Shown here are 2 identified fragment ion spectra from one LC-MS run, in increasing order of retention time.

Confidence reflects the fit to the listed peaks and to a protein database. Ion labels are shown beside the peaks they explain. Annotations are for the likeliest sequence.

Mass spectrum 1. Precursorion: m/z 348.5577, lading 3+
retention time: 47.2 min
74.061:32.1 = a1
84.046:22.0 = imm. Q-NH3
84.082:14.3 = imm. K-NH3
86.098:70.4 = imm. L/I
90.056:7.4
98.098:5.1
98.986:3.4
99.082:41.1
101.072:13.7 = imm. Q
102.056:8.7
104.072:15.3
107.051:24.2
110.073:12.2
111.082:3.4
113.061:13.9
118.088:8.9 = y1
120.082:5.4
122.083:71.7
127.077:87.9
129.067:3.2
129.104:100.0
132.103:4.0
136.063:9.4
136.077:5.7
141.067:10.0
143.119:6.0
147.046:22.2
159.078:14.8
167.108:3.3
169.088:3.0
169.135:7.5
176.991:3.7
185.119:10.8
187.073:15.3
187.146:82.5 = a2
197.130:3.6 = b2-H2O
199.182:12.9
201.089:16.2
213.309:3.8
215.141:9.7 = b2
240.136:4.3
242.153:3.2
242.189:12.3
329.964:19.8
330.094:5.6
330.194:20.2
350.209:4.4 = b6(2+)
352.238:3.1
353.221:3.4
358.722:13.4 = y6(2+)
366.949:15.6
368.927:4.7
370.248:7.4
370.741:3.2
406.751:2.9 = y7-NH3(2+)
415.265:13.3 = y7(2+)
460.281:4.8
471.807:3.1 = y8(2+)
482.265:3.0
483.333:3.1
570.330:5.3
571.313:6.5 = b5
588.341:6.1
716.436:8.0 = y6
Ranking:
1. TLLDQKVKV - strong, 90%
Matched intensity: 31%
Neutral mass: 1042.651 Da

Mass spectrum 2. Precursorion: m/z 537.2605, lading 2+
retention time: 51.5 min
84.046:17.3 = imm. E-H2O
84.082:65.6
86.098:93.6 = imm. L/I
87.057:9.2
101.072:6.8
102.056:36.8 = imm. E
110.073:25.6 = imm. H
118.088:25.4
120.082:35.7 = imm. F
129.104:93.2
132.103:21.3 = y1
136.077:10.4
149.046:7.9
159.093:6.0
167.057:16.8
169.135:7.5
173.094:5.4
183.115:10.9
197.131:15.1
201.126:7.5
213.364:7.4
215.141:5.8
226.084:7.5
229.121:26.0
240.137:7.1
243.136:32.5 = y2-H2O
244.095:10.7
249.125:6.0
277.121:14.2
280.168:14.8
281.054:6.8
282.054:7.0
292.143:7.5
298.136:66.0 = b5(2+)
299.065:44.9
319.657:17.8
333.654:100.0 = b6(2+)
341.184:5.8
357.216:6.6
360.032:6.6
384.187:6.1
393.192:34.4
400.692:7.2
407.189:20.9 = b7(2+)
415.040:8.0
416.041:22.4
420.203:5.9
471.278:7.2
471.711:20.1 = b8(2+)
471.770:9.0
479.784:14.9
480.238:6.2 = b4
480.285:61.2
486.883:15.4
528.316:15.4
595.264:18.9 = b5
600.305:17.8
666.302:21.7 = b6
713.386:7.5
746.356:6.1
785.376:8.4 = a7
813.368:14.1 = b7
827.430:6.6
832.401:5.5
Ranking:
1. REGHDAFEL - very strong, 99%
Matched intensity: 42%
From protein: Abscission/NoCut checkpoint regulator (ZFYVE19, Q96K21)
Position in protein: 446-454
Neutral mass: 1072.506 Da

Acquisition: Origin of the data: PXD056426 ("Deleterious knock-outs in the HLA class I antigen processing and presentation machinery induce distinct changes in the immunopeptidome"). The material is from Homo sapiens. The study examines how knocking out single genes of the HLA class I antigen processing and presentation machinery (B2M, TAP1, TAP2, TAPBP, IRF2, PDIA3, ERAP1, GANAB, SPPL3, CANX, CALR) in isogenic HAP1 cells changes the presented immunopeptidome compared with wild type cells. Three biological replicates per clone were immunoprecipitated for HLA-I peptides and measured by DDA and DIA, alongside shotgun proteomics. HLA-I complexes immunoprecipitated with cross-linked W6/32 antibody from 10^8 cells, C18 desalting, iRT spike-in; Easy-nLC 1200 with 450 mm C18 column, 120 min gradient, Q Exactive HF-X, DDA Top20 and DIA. Sample details: strain: HAP1; material: cultured cells; extract: HLA class I immunopeptides (W6/32 immunoprecipitation). Protease: none. Fragmentation technique: HCD.